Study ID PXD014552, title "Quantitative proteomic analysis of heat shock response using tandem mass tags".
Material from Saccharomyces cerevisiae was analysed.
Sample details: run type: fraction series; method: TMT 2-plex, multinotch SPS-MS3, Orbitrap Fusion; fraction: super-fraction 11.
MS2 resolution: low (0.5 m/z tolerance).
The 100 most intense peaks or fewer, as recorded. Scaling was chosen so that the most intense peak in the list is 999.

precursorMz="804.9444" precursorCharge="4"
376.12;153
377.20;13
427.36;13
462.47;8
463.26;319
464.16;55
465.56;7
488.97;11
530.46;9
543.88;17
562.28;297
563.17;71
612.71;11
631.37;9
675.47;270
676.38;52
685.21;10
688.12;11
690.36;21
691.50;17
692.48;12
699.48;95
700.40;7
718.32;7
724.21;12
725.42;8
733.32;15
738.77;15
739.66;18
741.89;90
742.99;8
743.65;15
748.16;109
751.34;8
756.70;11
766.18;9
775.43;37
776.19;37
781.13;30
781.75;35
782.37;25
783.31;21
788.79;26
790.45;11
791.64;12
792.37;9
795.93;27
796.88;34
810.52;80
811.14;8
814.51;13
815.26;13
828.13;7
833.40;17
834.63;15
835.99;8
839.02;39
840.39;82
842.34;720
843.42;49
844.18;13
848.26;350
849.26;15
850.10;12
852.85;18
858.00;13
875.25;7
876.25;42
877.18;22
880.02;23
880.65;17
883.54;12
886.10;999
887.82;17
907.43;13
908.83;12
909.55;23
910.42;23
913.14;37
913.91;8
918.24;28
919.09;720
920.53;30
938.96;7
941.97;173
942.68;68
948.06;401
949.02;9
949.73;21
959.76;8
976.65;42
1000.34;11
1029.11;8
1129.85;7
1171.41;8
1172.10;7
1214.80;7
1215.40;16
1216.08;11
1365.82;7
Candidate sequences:
#1 (tmt)-LLQDPVMK(tmt)EDHSGC(cam)TATSILVSK(tmt) 0.99
Mods: a TMT 6/10/11-plex tag on the N-terminus, a TMT 6/10/11-plex tag on K8, carbamidomethylation on C14 and a TMT 6/10/11-plex tag on K23
Molecular formula: C131[13C]12H241N32[15N]3O43S2
Monoisotopic mass: 3215.7503 Da
Share of listed intensity explained: 67%
Cleavages seen: 6 of 22
Protein: Protein phosphatase 2C homolog 2 (PTC2, P39966)
Position in protein: 107-129
Explained peaks:
376.12: y_1
377.20: y_1 13C
463.26: y_2
464.16: y_2 13C
562.28: y_3
563.17: y_3 13C
675.47: y_4
676.38: y_4 13C
699.48: b_4
700.40: b_4 13C
741.89: b_16-H2O³⁺
748.16: b_9-H2O²⁺ or b_16³⁺
840.39: y_19³⁺
848.26: b_19³⁺
886.10: b_20³⁺
919.09: b_21³⁺
941.97: b_22-H2O³⁺
948.06: b_22³⁺
976.65: y_7